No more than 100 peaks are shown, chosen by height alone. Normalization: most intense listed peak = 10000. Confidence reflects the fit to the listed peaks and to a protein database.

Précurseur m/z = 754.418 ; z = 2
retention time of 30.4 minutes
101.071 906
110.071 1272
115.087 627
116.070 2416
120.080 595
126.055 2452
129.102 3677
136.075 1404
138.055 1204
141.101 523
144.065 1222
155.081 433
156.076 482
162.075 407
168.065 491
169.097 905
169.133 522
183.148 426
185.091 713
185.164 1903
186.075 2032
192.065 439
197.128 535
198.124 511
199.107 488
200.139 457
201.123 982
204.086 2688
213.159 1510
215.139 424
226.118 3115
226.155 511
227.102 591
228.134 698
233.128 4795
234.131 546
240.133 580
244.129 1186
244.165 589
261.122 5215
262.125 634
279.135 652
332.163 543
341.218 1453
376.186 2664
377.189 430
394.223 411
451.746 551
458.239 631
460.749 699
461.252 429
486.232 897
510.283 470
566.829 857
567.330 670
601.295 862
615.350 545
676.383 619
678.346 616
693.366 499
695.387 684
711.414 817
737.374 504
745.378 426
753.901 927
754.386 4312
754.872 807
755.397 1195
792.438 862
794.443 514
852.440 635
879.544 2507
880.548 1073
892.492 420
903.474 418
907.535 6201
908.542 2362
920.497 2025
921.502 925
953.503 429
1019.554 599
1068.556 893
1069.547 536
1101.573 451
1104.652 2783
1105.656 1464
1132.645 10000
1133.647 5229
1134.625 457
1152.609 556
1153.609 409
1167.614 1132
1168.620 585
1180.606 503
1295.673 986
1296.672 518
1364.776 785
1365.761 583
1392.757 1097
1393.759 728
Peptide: IVQVDRPVPQPYP, probability 0.99
Elemental formula: C70H110N18O19 | Monoisotopic mass: 1506.8195 Da | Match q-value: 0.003 | Source protein: Titin-like (LOC103505019, A0A1S4E664) | Position in protein: 471-483 | Organism: Diaphorina citri | Precursor neutral mass: 1506.821 Da | Order taken from the database: I1-V2, V4-R6, P7-V8, P9-Q10
Fragment ions:
101.071 imm. Q
116.070 y(1)
136.075 imm. Y
185.164 a(2)
213.159 b(2)
261.122 y(2)-H2O
262.125 y(2)-H2O iso1
279.135 y(2)
341.218 b(3)
376.186 y(3)
377.189 y(3) iso1
486.232 y(4)-H2O
566.829 b(10)++
567.330 b(10)++ iso1
601.295 y(5)
615.350 b(11)++
711.414 b(6)
879.544 a(8)
880.548 a(8) iso1
907.535 b(8)
908.542 b(8) iso1
1104.652 a(10)
1105.656 a(10) iso1
1132.645 b(10)
1133.647 b(10) iso1
1167.614 y(10)
1168.620 y(10) iso1
1295.673 y(11)
1296.672 y(11) iso1
1392.757 b(12)
1393.759 b(12) iso1

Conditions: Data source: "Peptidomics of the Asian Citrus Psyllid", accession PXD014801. Source organism: Diaphorina citri. No digest: the peptides were measured without adding a protease. The instrument used was Orbitrap Fusion Lumos.